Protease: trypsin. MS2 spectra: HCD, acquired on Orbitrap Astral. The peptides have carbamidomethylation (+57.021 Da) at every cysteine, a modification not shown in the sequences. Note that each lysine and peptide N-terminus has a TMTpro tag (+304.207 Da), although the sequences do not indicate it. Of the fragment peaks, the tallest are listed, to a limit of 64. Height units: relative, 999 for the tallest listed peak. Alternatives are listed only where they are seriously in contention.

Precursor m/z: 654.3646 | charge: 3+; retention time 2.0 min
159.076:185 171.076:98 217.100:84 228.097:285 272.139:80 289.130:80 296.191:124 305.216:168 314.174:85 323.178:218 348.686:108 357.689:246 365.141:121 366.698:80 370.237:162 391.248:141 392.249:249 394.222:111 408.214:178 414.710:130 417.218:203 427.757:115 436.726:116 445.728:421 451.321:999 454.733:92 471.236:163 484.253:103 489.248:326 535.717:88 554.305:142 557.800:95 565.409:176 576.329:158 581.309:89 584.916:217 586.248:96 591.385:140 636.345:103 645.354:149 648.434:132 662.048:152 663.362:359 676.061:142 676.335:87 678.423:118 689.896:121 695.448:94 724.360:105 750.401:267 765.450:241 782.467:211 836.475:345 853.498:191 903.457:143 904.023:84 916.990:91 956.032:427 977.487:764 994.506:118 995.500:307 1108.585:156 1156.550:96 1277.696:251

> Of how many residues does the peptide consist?
14 residues.

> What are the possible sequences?
SPSSSTGSIASSR[Deamidated]K (prob. 90%)

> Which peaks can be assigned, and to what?
y1 = 451.321; y3 = 695.448; y4 = 782.467; y5 = 853.498; b1 = 392.249; b3 = 576.329; b4 = 663.362; b5 = 750.401; b8 = 995.500; b9 = 1108.585; y2-17 = 591.385; y2-17^2+ = 296.191; y3-17 = 678.423; y4-17 = 765.450; y5-17 = 836.475; b4-18 = 645.354; b8-18 = 977.487; internal TG = 159.076; cleaved tag = 305.216